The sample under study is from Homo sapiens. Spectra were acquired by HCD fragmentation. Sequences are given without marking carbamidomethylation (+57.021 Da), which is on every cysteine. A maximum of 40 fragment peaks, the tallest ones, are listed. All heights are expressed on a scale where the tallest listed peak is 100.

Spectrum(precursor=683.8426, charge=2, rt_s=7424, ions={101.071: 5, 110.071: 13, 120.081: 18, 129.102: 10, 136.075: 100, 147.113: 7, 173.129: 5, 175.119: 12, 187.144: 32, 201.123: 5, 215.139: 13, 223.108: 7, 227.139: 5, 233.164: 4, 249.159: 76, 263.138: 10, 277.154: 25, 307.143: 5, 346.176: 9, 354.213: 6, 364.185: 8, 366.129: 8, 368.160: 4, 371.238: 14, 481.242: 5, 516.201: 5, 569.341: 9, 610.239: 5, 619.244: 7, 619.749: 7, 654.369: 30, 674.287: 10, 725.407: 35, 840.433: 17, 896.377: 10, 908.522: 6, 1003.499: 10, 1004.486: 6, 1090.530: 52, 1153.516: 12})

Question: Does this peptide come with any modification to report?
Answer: No reportable modification.

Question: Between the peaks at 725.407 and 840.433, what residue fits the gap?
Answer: Delta = 115.026; match: aspartate (D) (residue mass 115.027).

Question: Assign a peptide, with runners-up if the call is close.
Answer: YLSYDAPWPVR
Assignment confidence: almost certain, 99%

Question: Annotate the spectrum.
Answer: 136.075 -> immonium Y; 173.129 -> int LS-CO; 175.119 -> y1+; 201.123 -> int LS; 249.159 -> a2+; 277.154 -> b2+; 346.176 -> b3-H2O+; 354.213 -> y3-NH3+; 364.185 -> b3+; 366.129 -> int SYD; 371.238 -> y3+; 654.369 -> y5+; 725.407 -> y6+; 840.433 -> y7+; 1003.499 -> y8+; 1090.530 -> y9+

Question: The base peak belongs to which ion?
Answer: It is immonium Y at m/z 136.075: the immonium ion of tyrosine.

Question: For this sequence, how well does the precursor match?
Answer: m/z calculated: 683.8431. Resulting error: -0.8 ppm.

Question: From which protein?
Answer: Cleavage and polyadenylation specificity factor subunit 1 (CPSF1, Q10570), residues 1004 to 1014.

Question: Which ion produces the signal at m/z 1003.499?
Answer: m/z: 1003.499 | Ion: y8+ | Description: the last 8 residues (YDAPWPVR), charge 1+